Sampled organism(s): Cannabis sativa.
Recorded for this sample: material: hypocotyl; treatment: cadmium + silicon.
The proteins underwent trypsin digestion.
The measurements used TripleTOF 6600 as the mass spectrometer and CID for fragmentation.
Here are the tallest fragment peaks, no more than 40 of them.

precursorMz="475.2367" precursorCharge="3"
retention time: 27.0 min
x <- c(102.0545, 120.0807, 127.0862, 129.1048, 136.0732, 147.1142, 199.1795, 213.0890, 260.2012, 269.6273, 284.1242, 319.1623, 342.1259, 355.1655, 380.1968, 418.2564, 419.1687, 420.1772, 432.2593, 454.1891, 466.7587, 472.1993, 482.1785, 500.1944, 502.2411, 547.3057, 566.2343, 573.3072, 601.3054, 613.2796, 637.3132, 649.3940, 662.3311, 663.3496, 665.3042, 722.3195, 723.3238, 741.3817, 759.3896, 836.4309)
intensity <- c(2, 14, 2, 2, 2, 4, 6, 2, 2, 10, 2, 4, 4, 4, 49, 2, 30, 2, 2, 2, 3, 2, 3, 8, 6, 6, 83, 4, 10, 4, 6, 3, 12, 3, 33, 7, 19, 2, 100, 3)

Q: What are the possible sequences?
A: RM[Oxidation]DFVPDESAIK
Reliability: 99%
Close rivals: none found

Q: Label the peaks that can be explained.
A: {"102.0545": "imm(E)", "120.0807": "imm(F)", "147.1142": "y1", "342.1259": "internal PDE", "380.1968": "y7^2", "419.1687": "b3", "500.1944": "internal PDESA", "502.2411": "b4-64", "547.3057": "y5", "566.2343": "b4", "601.3054": "b5-64", "613.2796": "internal PDESAI", "637.3132": "a5", "662.3311": "y6", "665.3042": "b5", "741.3817": "y7-18", "759.3896": "y7"}

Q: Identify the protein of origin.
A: 40S ribosomal protein S17 (G4B88_005660, A0A7J6EFK0), residues 81 to 92.

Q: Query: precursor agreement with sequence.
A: Error in ppm: +4.9 (calculated m/z 475.2344).